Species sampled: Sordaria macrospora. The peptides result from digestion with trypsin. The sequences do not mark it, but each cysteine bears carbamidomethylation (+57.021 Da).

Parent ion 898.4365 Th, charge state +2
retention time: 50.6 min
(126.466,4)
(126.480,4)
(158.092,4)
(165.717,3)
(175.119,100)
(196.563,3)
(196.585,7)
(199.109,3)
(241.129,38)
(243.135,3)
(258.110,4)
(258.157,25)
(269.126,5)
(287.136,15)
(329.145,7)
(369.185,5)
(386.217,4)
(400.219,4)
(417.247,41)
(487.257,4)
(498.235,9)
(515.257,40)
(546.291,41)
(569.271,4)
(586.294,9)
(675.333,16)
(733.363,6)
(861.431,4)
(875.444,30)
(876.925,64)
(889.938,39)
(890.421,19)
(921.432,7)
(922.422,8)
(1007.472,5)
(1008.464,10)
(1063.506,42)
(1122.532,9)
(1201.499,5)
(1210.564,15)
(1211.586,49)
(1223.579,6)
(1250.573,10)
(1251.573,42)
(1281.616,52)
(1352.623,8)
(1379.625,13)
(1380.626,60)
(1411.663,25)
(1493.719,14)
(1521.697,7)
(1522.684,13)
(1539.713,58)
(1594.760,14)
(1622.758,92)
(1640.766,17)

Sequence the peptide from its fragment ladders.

The neutral mass calculated from the precursor m/z 898.4365 and charge 2+ is 1794.858 Da.

For the y series, read from the C-terminus and start from water plus a proton (19.018):
y1 175.119: +156.101 = R
y3 417.247: +242.128 = possibly E + L/I, or K + N (order not shown)
y4 546.291: +129.044 = E
y5 675.333: +129.042 = E
y7 875.444: +200.111 = possibly L/I + S, or T + V (order not shown)
y9 1063.506: +188.062 = possibly G + M, or S + T (order not shown)
y10 1210.564: +147.058 = F
y11 1281.616: +71.052 = A
Final y -> MH+: 514.25 = residues left unassigned

b-ion ladder, read starting at the N-terminus, from a single proton (1.007):
b2 258.157: +257.150 = possibly E + K, or R + T (order not shown)
b3 386.217: +128.060 = Q
b4 515.257: +129.040 = E
b5 586.294: +71.037 = A
b6 733.363: +147.069 = F
b8 921.432: +188.069 = possibly G + M, or S + T (order not shown)
b9 1008.464: +87.032 = S
b11 1250.573: +242.109 = possibly E + L/I, or N + Q (order not shown)
b12 1379.625: +129.052 = E
Interval from the last b ion to the full peptide (MH+ less H2O): 398.23 = residues left unassigned

Joining the ladders at b 1008.464 and y 675.333: 113.08 = L/I

Sequence with mass gaps: <gap 257.150>QEAF<gap 188.069>SLEE<gap 242.128>R. Any L could be I.

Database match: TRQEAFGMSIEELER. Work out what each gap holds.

257.150: TR, 257.149 by calculation
188.069: GM, 188.062 by calculation
242.128: LE, 242.127 by calculation
Calculated mass 1794.857 Da; observed 1794.858 Da.

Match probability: 0.99
Assignments:
- 158.092: y1-NH3+
- 175.119: y1+
- 241.129: b2-NH3+
- 243.135: int(IE)
- 258.110: int(QE)
- 258.157: b2+
- 287.136: y2-NH3+
- 329.145: int(QEA)
- 369.185: b3-NH3+
- 386.217: b3+
- 400.219: y3-NH3+
- 417.247: y3+
- 498.235: b4-NH3+
- 515.257: b4+
- 546.291: y4+
- 569.271: b5-NH3+
- 586.294: b5+
- 675.333: y5+
- 733.363: b6+
- 875.444: y7+
- 889.938: parent-NH3++
- 921.432: b8+
- 1008.464: b9+
- 1063.506: y9+
- 1210.564: y10+
- 1250.573: b11+
- 1281.616: y11+
- 1379.625: b12+
- 1521.697: y13-NH3+